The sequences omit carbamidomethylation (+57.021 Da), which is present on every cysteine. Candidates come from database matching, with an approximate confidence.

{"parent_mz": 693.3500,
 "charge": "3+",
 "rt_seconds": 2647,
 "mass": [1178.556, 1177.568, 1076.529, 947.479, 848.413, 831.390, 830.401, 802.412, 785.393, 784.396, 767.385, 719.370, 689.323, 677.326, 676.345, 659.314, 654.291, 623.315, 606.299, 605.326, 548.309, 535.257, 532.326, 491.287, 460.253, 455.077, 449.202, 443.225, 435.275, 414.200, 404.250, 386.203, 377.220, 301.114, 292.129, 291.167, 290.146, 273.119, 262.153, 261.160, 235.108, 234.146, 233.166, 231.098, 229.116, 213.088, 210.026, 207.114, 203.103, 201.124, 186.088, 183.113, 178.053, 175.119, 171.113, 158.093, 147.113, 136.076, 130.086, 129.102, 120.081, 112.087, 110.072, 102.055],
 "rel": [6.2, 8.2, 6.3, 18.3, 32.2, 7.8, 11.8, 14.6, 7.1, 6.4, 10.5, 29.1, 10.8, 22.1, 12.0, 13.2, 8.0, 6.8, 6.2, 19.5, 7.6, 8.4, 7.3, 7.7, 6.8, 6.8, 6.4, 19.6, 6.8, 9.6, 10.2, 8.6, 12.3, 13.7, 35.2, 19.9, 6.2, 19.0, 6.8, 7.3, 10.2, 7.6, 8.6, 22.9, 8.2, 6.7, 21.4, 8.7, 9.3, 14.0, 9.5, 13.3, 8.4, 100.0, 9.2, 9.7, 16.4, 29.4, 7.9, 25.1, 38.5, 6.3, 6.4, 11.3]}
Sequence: [Acetyl]-QKGADFLVTEVENGGSLGSK
Match probability: 0.99
Modified residues: acetylation on the N-terminus | Formula: C89H144N24O33 | Monoisotopic mass: 2077.0328 Da | Explained intensity: 38% | Protein match: Pyruvate kinase PKM (PKM, P14618) | Residues: 187-206 | Precursor neutral mass: 2077.028 Da
Identified fragments:
ion	m/z
immonium E	102.055
immonium F	120.081
y1-H2O	129.102
y1-NH3	130.086
y1	147.113
y2	234.146
y3	291.167
internal ENG	301.114
y4	404.250
y5	491.287
y6	548.309
y7	605.326
b6	689.323
y8	719.370
b7-H2O	784.396
b7-NH3	785.393
b7	802.412
y9-H2O	830.401
y9-NH3	831.390
y9	848.413
y10	947.479
y11	1076.529
y12	1177.568

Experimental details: The sample comes from Homo sapiens. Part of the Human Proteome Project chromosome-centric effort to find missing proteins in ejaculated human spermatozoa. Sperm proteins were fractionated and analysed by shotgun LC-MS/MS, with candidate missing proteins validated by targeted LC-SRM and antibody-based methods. The peptides result from digestion with trypsin. For these spectra the fragmentation method was HCD.